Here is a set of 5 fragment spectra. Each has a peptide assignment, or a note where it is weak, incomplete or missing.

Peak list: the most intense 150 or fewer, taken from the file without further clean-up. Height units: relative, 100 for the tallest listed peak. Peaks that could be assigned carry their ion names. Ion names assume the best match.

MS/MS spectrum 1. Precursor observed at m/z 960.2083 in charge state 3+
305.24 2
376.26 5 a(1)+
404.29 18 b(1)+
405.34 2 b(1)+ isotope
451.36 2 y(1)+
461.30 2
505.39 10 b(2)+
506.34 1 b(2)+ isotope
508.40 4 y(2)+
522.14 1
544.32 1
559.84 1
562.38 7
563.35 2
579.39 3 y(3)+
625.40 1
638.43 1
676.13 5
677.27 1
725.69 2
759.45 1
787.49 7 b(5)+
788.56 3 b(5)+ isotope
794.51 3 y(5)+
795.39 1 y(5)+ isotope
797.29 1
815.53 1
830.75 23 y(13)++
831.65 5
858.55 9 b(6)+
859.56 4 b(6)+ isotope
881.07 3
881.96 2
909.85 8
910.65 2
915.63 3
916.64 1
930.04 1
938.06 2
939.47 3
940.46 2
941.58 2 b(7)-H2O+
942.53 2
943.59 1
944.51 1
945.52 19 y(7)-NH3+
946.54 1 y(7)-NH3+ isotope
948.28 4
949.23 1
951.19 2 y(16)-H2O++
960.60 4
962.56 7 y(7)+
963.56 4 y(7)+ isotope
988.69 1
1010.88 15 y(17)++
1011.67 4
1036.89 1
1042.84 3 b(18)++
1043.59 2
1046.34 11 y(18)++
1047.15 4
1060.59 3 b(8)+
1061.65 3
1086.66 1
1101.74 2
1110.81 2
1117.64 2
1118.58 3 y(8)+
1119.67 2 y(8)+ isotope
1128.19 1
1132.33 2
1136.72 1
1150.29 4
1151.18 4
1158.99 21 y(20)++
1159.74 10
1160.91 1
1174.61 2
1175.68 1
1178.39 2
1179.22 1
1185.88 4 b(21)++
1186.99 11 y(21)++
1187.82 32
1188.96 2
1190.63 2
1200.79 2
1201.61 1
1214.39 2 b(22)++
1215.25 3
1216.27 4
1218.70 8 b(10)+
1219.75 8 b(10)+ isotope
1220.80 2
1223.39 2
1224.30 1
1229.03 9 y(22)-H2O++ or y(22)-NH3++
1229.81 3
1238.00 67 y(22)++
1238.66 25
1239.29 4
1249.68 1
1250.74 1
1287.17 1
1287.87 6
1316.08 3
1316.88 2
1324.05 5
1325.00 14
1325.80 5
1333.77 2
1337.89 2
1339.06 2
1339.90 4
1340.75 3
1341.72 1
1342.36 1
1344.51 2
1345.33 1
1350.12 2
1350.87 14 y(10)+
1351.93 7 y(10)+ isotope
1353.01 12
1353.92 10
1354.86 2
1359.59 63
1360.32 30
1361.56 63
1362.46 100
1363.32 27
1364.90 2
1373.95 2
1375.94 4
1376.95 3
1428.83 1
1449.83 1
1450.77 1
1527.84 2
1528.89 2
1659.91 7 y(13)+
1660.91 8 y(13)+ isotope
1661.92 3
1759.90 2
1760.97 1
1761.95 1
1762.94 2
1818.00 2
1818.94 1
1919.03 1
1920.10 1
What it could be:
* [+304.2071]-VTGPQATTGTPLVTMRPASQAGK[+304.2071] at M+1 | fairly high, 90%
Order not shown by the fragments: P4-Q5, G9-T10, P11-V13, T14-M15, P17-A18, S19-Q20

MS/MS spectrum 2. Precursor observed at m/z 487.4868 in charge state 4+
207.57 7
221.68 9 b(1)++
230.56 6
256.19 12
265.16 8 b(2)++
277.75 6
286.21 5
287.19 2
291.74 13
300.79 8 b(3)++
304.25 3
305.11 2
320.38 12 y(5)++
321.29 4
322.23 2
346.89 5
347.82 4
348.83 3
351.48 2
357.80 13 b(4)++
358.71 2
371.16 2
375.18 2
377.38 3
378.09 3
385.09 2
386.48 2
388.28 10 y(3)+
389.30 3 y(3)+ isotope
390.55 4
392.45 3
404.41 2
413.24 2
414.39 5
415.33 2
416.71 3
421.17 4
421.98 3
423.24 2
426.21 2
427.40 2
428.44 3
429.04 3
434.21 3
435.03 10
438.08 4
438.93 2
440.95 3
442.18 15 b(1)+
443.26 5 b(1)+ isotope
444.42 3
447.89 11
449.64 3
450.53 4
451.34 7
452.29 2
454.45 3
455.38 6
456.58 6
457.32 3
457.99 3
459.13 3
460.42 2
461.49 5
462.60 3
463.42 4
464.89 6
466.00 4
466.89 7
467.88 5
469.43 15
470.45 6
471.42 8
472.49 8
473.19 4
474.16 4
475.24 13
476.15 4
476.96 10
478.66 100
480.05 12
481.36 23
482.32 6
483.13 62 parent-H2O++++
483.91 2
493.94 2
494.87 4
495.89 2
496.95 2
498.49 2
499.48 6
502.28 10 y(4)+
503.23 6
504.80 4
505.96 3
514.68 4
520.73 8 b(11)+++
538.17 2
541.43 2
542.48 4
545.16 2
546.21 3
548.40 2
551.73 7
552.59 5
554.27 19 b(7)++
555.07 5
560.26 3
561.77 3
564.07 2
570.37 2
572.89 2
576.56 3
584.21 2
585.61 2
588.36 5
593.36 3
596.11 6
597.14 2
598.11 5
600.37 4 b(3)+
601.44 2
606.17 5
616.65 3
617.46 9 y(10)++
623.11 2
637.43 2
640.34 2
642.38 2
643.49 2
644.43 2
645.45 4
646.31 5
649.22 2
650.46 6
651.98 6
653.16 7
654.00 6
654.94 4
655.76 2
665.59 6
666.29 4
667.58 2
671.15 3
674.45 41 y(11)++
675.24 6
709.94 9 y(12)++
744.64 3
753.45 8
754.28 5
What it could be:
* [+304.2071]-HSANMNFSN[+0.9840]HNNVR | low, 55%
* [+304.2071]-HSANMNFSNHN[+0.9840]NVR | very low, 30%

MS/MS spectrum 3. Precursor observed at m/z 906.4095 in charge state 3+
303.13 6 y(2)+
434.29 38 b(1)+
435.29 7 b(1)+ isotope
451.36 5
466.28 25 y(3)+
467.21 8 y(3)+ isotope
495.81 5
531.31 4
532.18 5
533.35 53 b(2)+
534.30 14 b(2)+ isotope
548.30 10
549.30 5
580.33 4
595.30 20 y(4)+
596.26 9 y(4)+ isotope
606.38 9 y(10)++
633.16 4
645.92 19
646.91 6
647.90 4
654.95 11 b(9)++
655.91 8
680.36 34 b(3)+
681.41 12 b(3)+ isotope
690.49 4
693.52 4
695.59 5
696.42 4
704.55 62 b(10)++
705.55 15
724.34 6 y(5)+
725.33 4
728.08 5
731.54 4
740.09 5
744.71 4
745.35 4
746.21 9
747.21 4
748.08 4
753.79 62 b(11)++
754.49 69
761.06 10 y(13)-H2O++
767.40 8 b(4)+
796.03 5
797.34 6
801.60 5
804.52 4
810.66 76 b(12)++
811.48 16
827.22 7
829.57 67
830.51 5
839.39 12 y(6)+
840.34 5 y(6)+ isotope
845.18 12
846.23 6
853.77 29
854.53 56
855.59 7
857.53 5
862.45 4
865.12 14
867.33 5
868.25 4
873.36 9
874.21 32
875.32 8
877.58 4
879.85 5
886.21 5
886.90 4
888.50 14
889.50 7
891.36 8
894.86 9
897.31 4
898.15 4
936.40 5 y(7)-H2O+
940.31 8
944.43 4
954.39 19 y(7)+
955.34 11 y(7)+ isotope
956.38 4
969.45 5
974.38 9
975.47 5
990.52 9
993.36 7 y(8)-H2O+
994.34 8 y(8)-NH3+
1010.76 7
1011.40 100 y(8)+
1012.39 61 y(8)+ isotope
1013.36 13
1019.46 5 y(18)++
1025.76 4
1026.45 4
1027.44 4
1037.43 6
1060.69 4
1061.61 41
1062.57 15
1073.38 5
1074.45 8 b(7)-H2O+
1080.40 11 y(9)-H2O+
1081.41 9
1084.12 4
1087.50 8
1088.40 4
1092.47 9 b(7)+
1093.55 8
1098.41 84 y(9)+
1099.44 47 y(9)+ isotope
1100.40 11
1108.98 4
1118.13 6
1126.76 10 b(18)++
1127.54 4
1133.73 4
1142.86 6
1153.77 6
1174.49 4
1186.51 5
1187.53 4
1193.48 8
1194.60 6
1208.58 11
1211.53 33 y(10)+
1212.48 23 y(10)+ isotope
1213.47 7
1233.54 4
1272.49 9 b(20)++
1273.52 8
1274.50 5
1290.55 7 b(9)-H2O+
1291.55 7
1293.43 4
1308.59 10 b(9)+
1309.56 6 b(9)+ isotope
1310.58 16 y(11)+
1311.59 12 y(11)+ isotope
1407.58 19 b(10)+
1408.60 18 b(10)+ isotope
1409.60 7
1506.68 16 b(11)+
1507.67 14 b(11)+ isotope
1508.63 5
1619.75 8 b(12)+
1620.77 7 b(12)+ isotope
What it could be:
* [+304.2071]-EVFSSC[+47.9847]SSEVVLSGDDEEYQR | fairly high, 85%
Order not shown by the fragments: S5-S7, S8-E9

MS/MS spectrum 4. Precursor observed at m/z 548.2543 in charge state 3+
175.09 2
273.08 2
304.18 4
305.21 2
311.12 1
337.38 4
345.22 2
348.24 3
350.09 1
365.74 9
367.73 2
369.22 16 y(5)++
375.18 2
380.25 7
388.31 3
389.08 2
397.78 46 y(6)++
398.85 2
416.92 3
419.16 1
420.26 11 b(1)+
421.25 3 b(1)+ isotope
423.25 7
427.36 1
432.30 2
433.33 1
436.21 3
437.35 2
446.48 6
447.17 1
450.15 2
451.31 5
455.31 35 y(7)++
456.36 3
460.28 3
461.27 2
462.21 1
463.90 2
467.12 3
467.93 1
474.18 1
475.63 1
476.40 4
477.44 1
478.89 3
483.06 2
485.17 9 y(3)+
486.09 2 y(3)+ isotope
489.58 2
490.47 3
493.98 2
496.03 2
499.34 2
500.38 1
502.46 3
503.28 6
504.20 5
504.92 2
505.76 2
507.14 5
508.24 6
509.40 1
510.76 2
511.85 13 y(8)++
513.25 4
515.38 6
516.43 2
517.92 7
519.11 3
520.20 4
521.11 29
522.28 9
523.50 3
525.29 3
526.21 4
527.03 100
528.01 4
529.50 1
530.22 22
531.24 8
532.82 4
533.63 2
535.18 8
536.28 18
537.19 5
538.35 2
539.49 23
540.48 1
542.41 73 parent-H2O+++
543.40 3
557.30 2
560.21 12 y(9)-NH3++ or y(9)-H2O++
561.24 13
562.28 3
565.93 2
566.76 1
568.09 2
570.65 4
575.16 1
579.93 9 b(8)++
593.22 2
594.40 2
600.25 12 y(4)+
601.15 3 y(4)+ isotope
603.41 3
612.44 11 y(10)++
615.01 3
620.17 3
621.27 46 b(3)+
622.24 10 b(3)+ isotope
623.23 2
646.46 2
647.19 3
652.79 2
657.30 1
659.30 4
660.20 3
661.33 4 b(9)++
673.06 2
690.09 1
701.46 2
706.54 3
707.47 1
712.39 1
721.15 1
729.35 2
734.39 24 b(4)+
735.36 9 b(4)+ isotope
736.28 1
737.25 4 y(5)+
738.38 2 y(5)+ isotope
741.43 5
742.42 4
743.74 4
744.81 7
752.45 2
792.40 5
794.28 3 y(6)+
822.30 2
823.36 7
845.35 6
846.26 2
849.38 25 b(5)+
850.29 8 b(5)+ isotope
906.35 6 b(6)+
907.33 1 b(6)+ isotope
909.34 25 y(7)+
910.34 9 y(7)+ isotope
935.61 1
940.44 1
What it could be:
* [+304.2071]-DSNIN[+0.9840]GHDYM[+15.9949]R | high, 99%
Order not shown by the fragments: S2-N3, M10-R11

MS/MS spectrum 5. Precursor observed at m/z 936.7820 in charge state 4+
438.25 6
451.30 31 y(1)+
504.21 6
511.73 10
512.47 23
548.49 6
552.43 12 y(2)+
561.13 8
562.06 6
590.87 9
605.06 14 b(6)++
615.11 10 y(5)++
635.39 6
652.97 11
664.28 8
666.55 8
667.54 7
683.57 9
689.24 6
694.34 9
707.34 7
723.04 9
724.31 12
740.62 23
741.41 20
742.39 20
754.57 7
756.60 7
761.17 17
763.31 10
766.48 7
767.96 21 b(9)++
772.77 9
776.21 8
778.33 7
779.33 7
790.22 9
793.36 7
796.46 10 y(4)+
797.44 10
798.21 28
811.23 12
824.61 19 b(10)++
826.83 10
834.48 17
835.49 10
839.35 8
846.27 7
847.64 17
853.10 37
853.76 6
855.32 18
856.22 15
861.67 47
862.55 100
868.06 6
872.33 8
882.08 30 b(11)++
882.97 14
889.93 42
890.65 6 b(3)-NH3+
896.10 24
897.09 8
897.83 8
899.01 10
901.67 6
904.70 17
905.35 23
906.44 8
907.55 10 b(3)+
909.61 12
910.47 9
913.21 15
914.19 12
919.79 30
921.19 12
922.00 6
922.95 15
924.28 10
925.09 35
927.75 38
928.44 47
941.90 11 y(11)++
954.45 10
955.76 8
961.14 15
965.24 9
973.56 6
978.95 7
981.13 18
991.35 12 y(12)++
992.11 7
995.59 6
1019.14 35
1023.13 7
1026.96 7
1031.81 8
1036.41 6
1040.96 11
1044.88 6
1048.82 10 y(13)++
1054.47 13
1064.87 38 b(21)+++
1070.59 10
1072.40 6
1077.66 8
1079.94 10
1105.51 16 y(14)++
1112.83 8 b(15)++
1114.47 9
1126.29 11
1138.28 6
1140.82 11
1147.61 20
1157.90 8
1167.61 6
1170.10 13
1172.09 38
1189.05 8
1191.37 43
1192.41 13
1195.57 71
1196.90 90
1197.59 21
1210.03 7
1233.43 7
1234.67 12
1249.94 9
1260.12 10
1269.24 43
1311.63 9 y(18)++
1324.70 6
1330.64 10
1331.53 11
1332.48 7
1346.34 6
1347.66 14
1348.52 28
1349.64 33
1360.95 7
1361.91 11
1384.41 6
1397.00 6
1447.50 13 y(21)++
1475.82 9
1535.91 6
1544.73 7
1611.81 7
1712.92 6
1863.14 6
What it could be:
* [+304.2071]-K[+304.2071]LGDVSPTQIDVSQFGSFK[+304.2071]EDTK[+304.2071] at M+1 | high, 99%
Order not shown by the fragments: K1-L2, D4-V5, P7-Q9, S13-F15, G16-F18, E20-D21

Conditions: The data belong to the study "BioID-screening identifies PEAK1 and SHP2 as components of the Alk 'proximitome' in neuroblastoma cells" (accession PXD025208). The sample originates from Homo sapiens. The digest was prepared with trypsin. MS/MS on Orbitrap Fusion Lumos, fragmentation by CID. MS2 resolution: low (0.5 m/z tolerance).